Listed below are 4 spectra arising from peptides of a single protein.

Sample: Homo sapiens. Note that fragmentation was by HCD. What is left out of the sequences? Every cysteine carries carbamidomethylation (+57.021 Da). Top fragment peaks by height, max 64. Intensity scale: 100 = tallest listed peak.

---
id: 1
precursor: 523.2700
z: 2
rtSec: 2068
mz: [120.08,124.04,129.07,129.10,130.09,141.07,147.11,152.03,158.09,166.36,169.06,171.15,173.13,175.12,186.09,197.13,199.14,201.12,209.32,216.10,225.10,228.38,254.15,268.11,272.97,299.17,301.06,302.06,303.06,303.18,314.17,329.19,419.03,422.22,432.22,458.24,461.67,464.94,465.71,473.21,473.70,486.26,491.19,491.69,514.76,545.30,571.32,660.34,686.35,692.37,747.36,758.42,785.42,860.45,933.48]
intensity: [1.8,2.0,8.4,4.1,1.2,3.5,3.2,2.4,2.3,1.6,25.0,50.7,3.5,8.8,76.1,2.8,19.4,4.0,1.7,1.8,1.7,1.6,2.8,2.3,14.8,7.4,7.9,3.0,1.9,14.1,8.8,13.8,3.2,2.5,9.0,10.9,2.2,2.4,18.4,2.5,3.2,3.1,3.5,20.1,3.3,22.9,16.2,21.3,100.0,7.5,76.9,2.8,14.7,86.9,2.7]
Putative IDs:
#1 GQLSDLEQR 99%
Ions assigned: y1 175.12 | y2 303.18 | y3 432.22 | y4 545.30 | y5 660.34 | y6 747.36 | y7 860.45 | b2 186.09 | b3 299.17 | b2-NH3 169.06 | a2 158.09 | prec-NH3²⁺ 514.76 | internal-LS-CO 173.13 | internal-LS 201.12

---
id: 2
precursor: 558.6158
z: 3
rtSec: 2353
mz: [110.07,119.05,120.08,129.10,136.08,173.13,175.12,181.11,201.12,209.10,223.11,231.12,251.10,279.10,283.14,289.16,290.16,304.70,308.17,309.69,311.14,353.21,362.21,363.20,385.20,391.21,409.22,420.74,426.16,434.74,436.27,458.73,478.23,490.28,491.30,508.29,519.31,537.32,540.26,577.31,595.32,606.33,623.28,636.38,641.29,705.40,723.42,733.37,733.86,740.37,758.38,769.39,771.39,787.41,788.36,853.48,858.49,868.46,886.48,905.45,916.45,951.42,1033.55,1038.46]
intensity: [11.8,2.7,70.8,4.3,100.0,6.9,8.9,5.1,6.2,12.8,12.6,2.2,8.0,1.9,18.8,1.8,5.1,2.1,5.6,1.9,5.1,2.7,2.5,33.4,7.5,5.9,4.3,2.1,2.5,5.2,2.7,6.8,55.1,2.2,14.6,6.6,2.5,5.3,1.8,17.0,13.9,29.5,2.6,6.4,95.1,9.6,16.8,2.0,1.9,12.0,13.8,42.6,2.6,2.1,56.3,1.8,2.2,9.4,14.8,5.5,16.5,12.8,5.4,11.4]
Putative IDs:
#1 KHAVTVSYFYDSTR 99%
Ions assigned: y1 175.12 | y3 363.20 | y4 478.23 | y5 641.29 | y6 788.36 | y7 951.42 | y8 1038.46 | b4 436.27 | b5 537.32 | b6 636.38 | b7 723.42 | b7²⁺ 362.21 | b8 886.48 | b9 1033.55 | y5-H2O 623.28 | b5-H2O 519.31 | b6-H2O²⁺ 309.69 | b7-H2O 705.40 | b7-H2O²⁺ 353.21 | b8-H2O 868.46 | b8-H2O²⁺ 434.74 | a8 858.49 | internal-VT-CO 173.13 | internal-HA-CO 181.11 | internal-VT 201.12 | internal-HA 209.10 | internal-SY-CO 223.11 | internal-SY 251.10 | internal-YD 279.10 | internal-YF-CO 283.14 | internal-HAV 308.17 | internal-YF 311.14 | internal-HAVT 409.22 | internal-FYD 426.16 | Imm-H 110.07 | Imm-F 120.08 | Imm-Y 136.08

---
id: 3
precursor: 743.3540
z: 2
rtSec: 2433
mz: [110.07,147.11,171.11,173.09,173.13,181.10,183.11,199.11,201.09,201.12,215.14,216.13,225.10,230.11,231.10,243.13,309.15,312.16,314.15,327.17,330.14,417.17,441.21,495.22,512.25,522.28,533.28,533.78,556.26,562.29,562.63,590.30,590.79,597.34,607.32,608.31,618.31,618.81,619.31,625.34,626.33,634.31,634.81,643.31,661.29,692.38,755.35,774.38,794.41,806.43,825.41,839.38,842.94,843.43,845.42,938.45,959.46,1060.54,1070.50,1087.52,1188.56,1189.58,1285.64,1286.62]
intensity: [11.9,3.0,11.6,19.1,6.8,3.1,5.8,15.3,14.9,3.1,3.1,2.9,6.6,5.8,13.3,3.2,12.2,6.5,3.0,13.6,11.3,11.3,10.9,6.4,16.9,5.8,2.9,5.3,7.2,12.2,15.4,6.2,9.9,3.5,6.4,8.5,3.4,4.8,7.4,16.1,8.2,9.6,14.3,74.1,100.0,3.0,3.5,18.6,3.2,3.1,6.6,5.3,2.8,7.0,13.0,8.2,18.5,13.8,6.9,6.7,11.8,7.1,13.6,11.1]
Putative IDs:
#1 AEPTQNALPFSHSS 99%
Ions assigned: y3 330.14 | y4 417.17 | y6 661.29 | y7 774.38 | y8 845.42 | y9 959.46 | y10 1087.52 | y11 1188.56 | y12²⁺ 643.31 | b2 201.09 | b8 825.41 | y10-NH3 1070.50 | y12-H2O²⁺ 634.31 | y12-NH3²⁺ 634.81 | a2 173.09 | internal-PT-CO 171.11 | internal-PT-H2O 181.10 | internal-PT 199.11 | internal-SH 225.10 | internal-TQ 230.11 | internal-PTQ-H2O 309.15 | internal-QNA 314.15 | internal-PTQ 327.17 | internal-PTQN 441.21 | internal-PTQNA 512.25 | internal-PFSHS 556.26 | Imm-H 110.07

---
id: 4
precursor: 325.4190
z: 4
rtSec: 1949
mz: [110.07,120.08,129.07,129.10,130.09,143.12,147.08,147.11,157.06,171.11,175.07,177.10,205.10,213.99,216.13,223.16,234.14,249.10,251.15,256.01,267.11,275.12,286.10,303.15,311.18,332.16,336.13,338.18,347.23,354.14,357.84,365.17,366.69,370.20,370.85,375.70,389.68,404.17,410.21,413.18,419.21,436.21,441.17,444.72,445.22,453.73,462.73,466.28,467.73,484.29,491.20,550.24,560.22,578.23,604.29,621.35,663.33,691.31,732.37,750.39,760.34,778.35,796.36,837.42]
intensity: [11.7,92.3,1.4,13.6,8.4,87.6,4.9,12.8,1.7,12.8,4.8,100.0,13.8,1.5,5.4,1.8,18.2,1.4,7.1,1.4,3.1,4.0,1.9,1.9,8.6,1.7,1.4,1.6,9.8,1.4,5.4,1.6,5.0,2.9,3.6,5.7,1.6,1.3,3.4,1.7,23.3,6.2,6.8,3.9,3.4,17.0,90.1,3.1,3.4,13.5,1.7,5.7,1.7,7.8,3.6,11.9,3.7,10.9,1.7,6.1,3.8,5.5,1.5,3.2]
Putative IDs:
#1 GLGFSSEHHLSK 99%
Ions assigned: y1 147.11 | y2 234.14 | y3 347.23 | y4 484.29 | y5 621.35 | y5²⁺ 311.18 | y6 750.39 | y6²⁺ 375.70 | y7 837.42 | y7²⁺ 419.21 | y8²⁺ 462.73 | y9³⁺ 357.84 | b2 171.11 | y1-H2O 129.10 | y1-NH3 130.09 | y2-H2O 216.13 | y4-H2O 466.28 | y6-H2O 732.37 | y6-H2O²⁺ 366.69 | y7-H2O²⁺ 410.21 | y8-H2O²⁺ 453.73 | a2 143.12 | internal-SS-CO 147.08 | internal-SS-H2O 157.06 | internal-SS 175.07 | internal-GF-CO 177.10 | internal-GF 205.10 | internal-HL-CO 223.16 | internal-EH-H2O 249.10 | internal-HL 251.15 | internal-EH 267.11 | internal-HH 275.12 | internal-SEH-H2O 336.13 | internal-HLS 338.18 | internal-SEH 354.14 | internal-EHH 404.17 | internal-SSEH 441.17 | internal-SEHH 491.20 | Imm-H 110.07 | Imm-F 120.08

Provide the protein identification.
Homer protein homolog 1 (HOMER1, Q86YM7).

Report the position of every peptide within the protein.
KHAVTVSYFYDSTR (29-42), GLGFSSEHHLSK (87-98), AEPTQNALPFSHSS (164-177), GQLSDLEQR (303-311).

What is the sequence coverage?
Of 354 residues, they cover 49 (14%).